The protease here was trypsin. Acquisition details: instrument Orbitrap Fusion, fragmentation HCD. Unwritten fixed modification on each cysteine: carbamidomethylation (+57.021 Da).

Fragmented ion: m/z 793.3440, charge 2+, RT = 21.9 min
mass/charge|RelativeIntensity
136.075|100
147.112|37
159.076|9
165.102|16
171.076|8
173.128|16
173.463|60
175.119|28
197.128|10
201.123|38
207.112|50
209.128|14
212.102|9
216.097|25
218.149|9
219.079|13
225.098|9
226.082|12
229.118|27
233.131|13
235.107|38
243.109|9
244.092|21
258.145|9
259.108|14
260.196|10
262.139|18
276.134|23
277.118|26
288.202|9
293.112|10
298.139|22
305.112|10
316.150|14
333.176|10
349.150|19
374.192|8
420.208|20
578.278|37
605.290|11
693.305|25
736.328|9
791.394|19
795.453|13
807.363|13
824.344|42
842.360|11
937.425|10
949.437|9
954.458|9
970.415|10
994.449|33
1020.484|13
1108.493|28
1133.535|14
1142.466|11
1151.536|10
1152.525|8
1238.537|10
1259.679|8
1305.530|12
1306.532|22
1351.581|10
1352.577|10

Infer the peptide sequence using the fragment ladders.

The precursor's neutral mass is 1584.673 Da, given m/z 793.3440 and charge 2+.

y ladder (C-terminus first), start = water + proton (19.018):
y1 147.112: +128.094 = K
y2 262.139: +115.027 = D
y3 333.176: +71.037 = A
y4 420.208: +87.032 = S
y6 578.278: +158.070 = maybe A + S, or G + T; order not shown
y7 693.305: +115.027 = D
y8 824.344: +131.039 = M
y9 937.425: +113.081 = L/I
y10 994.449: +57.024 = G
y11 1108.493: +114.044 = N
y13 1351.581: +243.088 = maybe D + Q, or E + N, or G + W; order not shown
Gap between the last y ion and the whole peptide (MH+): 234.10 = maybe A + Y, or F + S, or H + P; order not shown

b ions, from the N-terminus, starting at a proton (1.007):
b2 235.107: +234.100 = maybe A + Y, or F + S, or H + P; order not shown
b3 349.150: +114.043 = N

Between the cleavages of b 349.150 and y 1108.493, by the precursor mass: 129.05 = E

Combined: <gap 234.100>NENGLMD<gap 158.070>SADK. These steps give only the mass of each gap. Leu and Ile weigh the same, so both are written L.

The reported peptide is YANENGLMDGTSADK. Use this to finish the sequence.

234.100: YA, 234.100 by calculation
158.070: GT, 158.069 by calculation
Calculated mass 1584.673 Da; observed 1584.673 Da.

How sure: 0.99
Interpreted peaks: 147.112: y1, 262.139: y2, 333.176: y3, 420.208: y4, 578.278: y6, 693.305: y7, 824.344: y8, 937.425: y9, 994.449: y10, 1108.493: y11, 1351.581: y13, 235.107: b2, 349.150: b3, 316.150: y3-NH3, 1306.532: b13-H2O, 207.112: a2, 159.076: internal-GT, 216.097: internal-NE-CO, 226.082: internal-NE-H2O, 244.092: internal-NE, 136.075: imm(Y), 1352.577: y13 M+1